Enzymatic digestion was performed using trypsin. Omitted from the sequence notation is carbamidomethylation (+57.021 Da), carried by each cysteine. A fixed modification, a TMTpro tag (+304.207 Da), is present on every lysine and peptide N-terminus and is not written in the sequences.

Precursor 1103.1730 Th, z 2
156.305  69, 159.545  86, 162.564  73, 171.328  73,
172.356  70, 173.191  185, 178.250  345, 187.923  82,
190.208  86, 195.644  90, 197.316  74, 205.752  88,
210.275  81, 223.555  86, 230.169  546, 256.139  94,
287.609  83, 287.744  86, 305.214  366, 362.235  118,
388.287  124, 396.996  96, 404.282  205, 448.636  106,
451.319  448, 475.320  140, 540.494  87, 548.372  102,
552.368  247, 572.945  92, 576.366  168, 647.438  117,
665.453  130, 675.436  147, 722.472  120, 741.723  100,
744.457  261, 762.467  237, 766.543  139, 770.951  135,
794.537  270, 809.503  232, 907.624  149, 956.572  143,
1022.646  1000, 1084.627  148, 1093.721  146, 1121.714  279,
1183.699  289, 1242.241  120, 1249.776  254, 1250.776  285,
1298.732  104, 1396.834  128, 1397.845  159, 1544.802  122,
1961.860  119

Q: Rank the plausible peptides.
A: GKLDVQFSGLTK (99%)

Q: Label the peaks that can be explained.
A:
- tag ion, 305.214
- b1, 362.235
- y1, 451.319
- y2, 552.368
- y3-H2O, 647.438
- y3, 665.453
- y4, 722.472
- a2, 766.543
- b9^2, 770.951
- b2, 794.537
- y5, 809.503
- b3, 907.624
- y6, 956.572
- b4, 1022.646
- y7, 1084.627
- a5, 1093.721
- b5, 1121.714
- y8, 1183.699
- b6, 1249.776
- b6 isotope, 1250.776
- y9, 1298.732
- b7, 1396.834
- b7 isotope, 1397.845

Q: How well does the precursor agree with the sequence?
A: Calculated m/z: 1103.1748; error: -1.6 ppm.